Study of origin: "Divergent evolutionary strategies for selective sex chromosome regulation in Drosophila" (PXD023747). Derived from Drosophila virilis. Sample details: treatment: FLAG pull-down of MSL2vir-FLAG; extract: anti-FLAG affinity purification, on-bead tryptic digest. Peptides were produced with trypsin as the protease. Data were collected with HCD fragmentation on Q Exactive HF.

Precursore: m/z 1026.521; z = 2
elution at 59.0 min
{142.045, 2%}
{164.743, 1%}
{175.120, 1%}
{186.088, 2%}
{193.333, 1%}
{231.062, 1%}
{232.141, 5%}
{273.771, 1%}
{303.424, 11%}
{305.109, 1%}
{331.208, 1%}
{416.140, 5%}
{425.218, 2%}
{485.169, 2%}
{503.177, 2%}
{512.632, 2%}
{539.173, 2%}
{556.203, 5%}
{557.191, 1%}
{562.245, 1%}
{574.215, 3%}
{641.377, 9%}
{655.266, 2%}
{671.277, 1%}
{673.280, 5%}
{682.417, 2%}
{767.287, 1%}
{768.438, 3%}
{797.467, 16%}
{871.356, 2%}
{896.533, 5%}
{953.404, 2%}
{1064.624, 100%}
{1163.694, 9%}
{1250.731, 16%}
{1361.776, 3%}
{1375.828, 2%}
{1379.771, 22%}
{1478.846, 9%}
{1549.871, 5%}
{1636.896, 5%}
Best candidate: DDGQSAVESVPAVGVGGPVVGR 99%
Chemical formula: C86H142N26O32
Monoisotopic mass: 2051.0283 Da
Intensity explained: 87%
Backbone bonds with an ion: 14 of 21
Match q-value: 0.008
Protein match: Phosphate carrier protein, mitochondrial (Dvir\GJ13684, B4LEW1)
Location: 24-45
Taxon: Drosophila virilis
Order taken from the database: G3-Q4, P11-A12, G14-V15, G16-V19
Peak identities:
y1 175.120
internal GQ 186.088
b2 231.062
y2 232.141
y3 331.208
b4 416.140
b5-H2O 485.169
b5 503.177
b6-H2O 556.203
b6-NH3 557.191
b6 574.215
y7 641.377
b7-H2O 655.266
b7 673.280
y9 797.467
b9-H2O 871.356
y10 896.533
y12 1064.624
y13 1163.694
y14 1250.731
y15-H2O 1361.776
y15 1379.771
y16 1478.846
y17 1549.871
y18 1636.896